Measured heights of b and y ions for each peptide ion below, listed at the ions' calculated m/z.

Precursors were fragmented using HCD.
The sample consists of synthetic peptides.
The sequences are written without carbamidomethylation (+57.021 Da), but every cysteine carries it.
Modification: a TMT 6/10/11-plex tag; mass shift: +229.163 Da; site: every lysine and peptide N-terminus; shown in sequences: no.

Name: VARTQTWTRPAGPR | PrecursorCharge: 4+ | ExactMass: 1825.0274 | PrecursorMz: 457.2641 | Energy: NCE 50
mass/charge  height (%)  Annotation
165.100  2  y3(2+)
175.119  80  y1
249.145  5  y5(2+)
272.172  14  y2
278.692  14  b3(2+)
327.196  3  y6(2+)
329.193  32  y3
329.239  79  b1
377.720  7  y7(2+)
393.245  8  b5(2+)
400.230  43  y4
400.276  35  b2
443.769  7  b6(2+)
470.759  5  y8(2+)
476.275  2  b10(3+)
497.283  100  y5
521.283  4  y9(2+)
536.809  6  b7(2+)
587.333  5  b8(2+)
635.836  3  y11(2+)
657.424  7  b4
940.511  2  y8

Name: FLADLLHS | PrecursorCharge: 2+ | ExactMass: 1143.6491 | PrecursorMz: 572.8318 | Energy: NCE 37
mass/charge  height (%)  Annotation
243.109  46  y2
356.193  3  y3
377.239  10  b1
469.277  1  y4
490.323  10  b2
520.311  2  b7(2+)
561.360  8  b3
676.387  100  b4
789.471  65  b5
902.555  31  b6

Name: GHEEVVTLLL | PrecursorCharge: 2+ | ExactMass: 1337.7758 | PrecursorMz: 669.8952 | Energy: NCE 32
mass/charge  height (%)  Annotation
245.186  17  y2
391.206  100  b5(2+)
424.251  3  b2
440.740  53  b6(2+)
491.264  67  b7(2+)
547.806  13  b8(2+)
553.293  3  b3
682.336  17  b4
781.404  20  b5
880.473  17  b6
981.520  10  b7
1094.604  7  b8

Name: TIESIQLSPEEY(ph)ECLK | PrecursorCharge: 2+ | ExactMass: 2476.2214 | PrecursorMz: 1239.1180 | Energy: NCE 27
mass/charge  height (%)  Annotation
331.218  16  b1
376.276  57  y1
444.302  19  b2
489.360  10  y2
573.345  47  b3
649.390  16  y3
660.377  30  b4
773.461  63  b5
901.519  55  b6
1014.603  100  b7
1021.463  20  y5
1101.635  81  b8
1376.601  62  y8
1463.633  59  y9
1576.717  18  y10
1904.891  8  y13